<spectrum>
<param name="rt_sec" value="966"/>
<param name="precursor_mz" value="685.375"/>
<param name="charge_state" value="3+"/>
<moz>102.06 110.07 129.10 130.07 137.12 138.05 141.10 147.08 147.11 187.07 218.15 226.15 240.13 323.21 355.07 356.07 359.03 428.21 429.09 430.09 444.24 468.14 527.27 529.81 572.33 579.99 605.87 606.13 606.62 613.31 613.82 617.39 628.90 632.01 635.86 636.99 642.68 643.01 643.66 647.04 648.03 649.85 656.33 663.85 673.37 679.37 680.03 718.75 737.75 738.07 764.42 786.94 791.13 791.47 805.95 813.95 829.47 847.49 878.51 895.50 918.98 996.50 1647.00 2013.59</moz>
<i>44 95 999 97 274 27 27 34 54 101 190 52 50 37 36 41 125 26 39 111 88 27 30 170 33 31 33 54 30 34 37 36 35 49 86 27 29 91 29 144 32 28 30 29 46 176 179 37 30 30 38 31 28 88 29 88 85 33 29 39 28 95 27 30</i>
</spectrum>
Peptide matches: {"(ac)-AGEKVEKPDTKEKKPEAK": "99%"}
Modified residues: acetylation on the N-terminus | Matched intensity: 48% | Backbone bonds with an ion: 10 of 17 | Source protein: Large ribosomal subunit protein eL6 (RPL6, Q02878) | Precursor neutral mass: 2053.103 Da
Annotated peaks: 102.06 imm(E), 129.10 y1-H2O, 147.11 y1, 218.15 y2, 428.21 b4, 444.24 y4, 527.27 b5, 529.81 y9++, 572.33 y5, 613.31 b11++, 635.86 y11++, 656.33 b6, 679.37 precursor-H2O+++, 764.42 y13++, 805.95 b14++, 813.95 y14++, 829.47 y7, 918.98 b16++, 996.50 b9

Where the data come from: The sample originates from Homo sapiens. The sample: material: cell lysate; method: SILAC, Q Exactive; silac pair: MCF-10A vs MCF-7. The protease here was trypsin. Fragmentation: HCD.